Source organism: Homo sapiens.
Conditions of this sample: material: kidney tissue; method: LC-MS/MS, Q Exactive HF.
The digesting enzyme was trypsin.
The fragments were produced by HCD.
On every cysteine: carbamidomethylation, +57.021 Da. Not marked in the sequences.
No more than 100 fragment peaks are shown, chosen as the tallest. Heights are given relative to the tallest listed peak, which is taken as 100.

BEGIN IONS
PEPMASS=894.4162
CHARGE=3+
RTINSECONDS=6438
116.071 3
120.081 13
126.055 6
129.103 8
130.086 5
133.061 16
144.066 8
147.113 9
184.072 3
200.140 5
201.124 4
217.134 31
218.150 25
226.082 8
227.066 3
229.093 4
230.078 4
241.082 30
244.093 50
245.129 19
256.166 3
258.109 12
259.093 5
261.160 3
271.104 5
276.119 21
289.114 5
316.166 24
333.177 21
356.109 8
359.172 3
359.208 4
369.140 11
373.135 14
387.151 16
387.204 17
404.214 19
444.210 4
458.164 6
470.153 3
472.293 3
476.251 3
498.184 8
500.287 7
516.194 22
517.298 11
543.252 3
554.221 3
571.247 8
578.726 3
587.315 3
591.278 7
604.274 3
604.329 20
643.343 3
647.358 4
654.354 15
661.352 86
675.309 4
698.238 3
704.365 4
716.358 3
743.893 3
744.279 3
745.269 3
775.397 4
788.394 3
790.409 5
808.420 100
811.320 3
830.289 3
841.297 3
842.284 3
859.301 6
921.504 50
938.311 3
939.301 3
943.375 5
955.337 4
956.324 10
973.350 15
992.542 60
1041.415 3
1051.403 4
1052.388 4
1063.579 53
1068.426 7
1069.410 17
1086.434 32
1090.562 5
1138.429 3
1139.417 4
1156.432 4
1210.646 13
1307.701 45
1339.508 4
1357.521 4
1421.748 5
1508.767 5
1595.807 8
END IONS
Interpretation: (carb)-TDQENNNNISSNPFAALFGSLADAK [0.99]
PTMs: carbamylation on the N-terminus | Chemical formula: C113H173N33O43 | Theoretical neutral mass: 2680.2365 Da | Precursor error: -3.6 ppm | Share of listed intensity explained: 69% | Protein match: Ubiquitin conjugation factor E4 A (UBE4A, Q14139) | Protein's organism: Homo sapiens | Residues whose order the peaks leave open: T1-N6, N7-I9
Identified fragments:
m/z 808.420: y8
m/z 661.352: y7
m/z 992.542: y10
m/z 1063.579: y11
m/z 921.504: y9
m/z 244.093: internal DQ
m/z 1307.701: y13
m/z 217.134: internal PF-CO
m/z 218.150: y2
m/z 316.166: internal PFA
m/z 333.177: y3
m/z 604.329: y6
m/z 404.214: y4
m/z 245.129: internal PF
m/z 387.204: internal PFAA
m/z 1069.410: b9-NH3
m/z 654.354: y13(2+)
m/z 373.135: internal DQE
m/z 1210.646: y12
m/z 120.081: imm. F
m/z 258.109: internal QE
m/z 517.298: y5
m/z 147.113: y1
m/z 1595.807: y16
m/z 129.103: y1-H2O
m/z 1068.426: b9-H2O
m/z 500.287: internal PFAAL
m/z 130.086: y1-NH3
m/z 289.114: internal SSN
m/z 1421.748: y14
m/z 1508.767: y15
m/z 790.409: y8-H2O
m/z 200.140: y2-H2O
m/z 271.104: internal SSN-H2O
m/z 229.093: internal NN
m/z 1357.521: b12-NH3
m/z 647.358: internal PFAALF
m/z 201.124: y2-NH3
m/z 842.284: b7-NH3
m/z 643.343: y7-H2O
m/z 261.160: internal LF
m/z 745.269: b6
m/z 256.166: internal AAL
m/z 359.172: internal NPF